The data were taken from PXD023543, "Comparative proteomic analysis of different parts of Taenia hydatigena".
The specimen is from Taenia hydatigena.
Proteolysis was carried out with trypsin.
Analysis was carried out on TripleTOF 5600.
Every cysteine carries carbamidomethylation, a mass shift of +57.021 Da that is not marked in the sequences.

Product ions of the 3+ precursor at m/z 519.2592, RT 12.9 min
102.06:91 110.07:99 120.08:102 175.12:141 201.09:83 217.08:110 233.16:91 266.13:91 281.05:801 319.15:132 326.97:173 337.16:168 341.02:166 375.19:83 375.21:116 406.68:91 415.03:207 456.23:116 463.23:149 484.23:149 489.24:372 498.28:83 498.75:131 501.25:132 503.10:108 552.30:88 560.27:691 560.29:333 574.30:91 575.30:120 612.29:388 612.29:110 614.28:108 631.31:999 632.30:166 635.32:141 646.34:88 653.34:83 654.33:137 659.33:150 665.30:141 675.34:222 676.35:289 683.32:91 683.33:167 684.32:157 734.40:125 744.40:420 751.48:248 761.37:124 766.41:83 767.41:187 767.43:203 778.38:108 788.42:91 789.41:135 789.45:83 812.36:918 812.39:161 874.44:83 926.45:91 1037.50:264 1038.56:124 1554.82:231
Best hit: HQAFQAELAANAER (prob. 99%)
PTMs: none
Calculated mass: 1554.7539 Da
Precursor mass error: +1.2 ppm
Explained intensity: 43%
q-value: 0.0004
Neutral mass: 1554.756 Da
Annotated peaks:
ion	m/z
H immonium	110.07
y1	175.12
internal AE	201.09
b2	266.13
b3-H2O	319.15
b3	337.16
y3	375.21
b7^2	406.68
a4	456.23
b8^2	463.23
b4	484.23
y4	489.24
b9^2	498.75
y5	560.27
b5	612.29
y6-NH3	614.28
y6	631.31
b6	683.33
y7	744.40
b7	812.36
y9-H2O	926.45